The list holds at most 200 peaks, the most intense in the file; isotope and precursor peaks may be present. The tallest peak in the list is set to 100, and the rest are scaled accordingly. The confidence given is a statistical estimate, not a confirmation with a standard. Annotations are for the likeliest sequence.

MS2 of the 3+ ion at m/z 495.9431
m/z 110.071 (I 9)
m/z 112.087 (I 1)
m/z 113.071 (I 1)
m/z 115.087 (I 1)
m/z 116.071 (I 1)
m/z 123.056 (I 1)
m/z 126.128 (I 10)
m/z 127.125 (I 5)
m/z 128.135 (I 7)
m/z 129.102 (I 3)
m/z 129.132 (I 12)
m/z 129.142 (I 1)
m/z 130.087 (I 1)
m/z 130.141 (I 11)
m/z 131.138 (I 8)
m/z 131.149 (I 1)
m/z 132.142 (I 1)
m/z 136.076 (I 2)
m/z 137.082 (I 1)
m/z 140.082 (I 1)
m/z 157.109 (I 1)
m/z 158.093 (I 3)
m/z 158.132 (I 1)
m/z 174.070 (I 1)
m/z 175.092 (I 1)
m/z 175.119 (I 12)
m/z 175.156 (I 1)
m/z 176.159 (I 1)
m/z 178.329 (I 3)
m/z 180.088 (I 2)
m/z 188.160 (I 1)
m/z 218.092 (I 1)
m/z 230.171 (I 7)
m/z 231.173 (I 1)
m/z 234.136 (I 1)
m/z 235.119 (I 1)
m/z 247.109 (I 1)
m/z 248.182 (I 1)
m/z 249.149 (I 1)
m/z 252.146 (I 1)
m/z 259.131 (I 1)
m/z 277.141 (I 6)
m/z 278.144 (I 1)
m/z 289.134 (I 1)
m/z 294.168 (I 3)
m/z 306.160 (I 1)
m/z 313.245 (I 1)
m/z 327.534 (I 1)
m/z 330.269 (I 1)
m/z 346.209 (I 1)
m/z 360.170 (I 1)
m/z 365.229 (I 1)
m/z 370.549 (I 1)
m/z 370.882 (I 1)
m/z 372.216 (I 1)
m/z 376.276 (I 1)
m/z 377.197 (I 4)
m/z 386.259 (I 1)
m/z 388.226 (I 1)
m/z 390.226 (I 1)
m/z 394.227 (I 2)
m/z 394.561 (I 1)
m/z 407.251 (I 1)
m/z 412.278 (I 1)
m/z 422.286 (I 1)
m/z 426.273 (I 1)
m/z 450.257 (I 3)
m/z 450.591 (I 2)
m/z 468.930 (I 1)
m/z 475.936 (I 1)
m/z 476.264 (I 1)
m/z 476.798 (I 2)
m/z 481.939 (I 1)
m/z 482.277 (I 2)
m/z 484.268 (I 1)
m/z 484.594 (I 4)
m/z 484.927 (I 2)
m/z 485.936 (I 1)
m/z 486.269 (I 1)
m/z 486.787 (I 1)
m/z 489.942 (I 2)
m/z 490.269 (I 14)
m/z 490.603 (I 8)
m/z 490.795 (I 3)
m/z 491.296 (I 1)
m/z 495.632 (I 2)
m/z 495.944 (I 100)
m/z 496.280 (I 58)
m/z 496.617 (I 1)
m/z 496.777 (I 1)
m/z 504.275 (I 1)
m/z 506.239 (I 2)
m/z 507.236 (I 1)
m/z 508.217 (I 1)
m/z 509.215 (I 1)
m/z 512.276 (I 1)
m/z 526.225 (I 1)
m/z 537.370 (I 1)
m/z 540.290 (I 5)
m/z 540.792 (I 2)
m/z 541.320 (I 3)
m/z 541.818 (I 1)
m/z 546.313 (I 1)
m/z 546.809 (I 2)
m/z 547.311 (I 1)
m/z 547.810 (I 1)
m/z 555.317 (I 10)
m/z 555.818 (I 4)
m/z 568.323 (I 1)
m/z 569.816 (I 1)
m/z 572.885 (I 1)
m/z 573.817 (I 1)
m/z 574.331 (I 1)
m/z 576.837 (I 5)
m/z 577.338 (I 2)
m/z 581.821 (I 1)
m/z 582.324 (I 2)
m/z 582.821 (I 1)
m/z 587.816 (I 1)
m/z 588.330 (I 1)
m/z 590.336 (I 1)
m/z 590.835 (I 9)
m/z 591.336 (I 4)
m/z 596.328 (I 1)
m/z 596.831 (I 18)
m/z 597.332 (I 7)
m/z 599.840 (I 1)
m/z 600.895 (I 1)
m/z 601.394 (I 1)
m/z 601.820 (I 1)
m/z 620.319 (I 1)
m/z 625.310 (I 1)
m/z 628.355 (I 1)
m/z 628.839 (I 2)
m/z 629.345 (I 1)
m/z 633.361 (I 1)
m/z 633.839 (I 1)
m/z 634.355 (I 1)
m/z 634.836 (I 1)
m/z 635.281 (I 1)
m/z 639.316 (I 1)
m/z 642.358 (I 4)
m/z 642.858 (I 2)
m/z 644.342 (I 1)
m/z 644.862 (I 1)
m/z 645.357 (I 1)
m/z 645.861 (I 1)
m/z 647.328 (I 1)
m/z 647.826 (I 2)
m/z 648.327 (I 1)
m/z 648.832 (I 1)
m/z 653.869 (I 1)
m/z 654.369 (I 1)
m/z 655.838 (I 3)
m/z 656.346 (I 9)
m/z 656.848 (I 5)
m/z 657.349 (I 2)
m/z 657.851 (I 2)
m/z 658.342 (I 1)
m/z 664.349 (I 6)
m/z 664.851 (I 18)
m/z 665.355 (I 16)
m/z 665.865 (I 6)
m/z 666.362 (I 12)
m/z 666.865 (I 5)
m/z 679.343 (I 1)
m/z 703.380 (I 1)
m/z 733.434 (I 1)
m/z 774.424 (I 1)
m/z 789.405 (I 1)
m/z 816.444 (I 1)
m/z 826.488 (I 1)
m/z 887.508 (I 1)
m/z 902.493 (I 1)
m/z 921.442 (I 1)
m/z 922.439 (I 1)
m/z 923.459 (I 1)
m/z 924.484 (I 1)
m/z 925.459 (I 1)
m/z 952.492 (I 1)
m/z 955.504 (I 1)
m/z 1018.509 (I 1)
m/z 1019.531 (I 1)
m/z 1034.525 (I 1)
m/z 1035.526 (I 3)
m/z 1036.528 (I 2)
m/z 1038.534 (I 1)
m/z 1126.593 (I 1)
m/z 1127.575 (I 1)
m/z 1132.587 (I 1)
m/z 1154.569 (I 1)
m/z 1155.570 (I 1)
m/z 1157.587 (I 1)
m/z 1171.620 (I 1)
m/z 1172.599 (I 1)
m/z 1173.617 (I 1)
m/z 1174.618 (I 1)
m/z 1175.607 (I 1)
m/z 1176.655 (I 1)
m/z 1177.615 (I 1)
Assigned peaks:
mz,ion
175.119,y1
306.160,y2
377.197,y3
506.239,y4
635.281,y5
540.290,y7²⁺
596.831,y8²⁺
450.257,y9³⁺
294.168,b2
407.251,b3
426.273,b5²⁺
490.795,b6²⁺
555.317,b7²⁺
590.835,b8²⁺
157.109,y1-H2O
158.093,y1-NH3
289.134,y2-NH3
360.170,y3-NH3
277.141,b2-NH3
390.226,b3-NH3
482.277,b6-NH3²⁺
546.313,b7-H2O²⁺
546.809,b7-NH3²⁺
582.324,b8-NH3²⁺
489.942,p-H2O³⁺
490.269,p-NH3³⁺
495.944,p³⁺
703.380,internal-SK(tmt)EE
110.071,imm H
112.087,imm R-NH3
230.171,tag ion
126.128,reporter
127.125,reporter
128.135,reporter
129.132,reporter
129.142,reporter
130.141,reporter
131.138,reporter
131.149,reporter
132.142,reporter+i
231.173,tag ion+i
278.144,b2-NH3+i
450.591,y9³⁺+i
490.603,p-NH3³⁺+i
491.296,b6²⁺+i
496.280,p³⁺+i
496.617,p³⁺+2i
540.792,y7²⁺+i
547.311,b7-NH3²⁺+i
547.810,b7-NH3²⁺+2i
555.818,b7²⁺+i
582.821,b8-NH3²⁺+i
591.336,b8²⁺+i
597.332,y8²⁺+i
Matches: {"HRISK(tmt)EEAMR": "very high"}
Modifications: a TMT 6/10/11-plex tag on K5
Molecular formula: C59[13C]4H109N20[15N]O18S
Calculated monoisotopic mass: 1484.8085 Da
Precursor mass error: -0.7 ppm
Share of listed intensity explained: 64%
Cleavages seen: 8 of 9
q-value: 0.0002
Source protein: Large ribosomal subunit protein uL5 (RPL11, P62913)
Residues: 155-164
Taxon: Homo sapiens
Precursor neutral mass: 1484.807 Da

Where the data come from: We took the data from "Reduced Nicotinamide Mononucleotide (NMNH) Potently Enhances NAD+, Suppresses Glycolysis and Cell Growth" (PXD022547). Organism(s): Homo sapiens. The sample: material: cultured cells. The protease here was trypsin. Data were collected with HCD fragmentation on Orbitrap Fusion Lumos.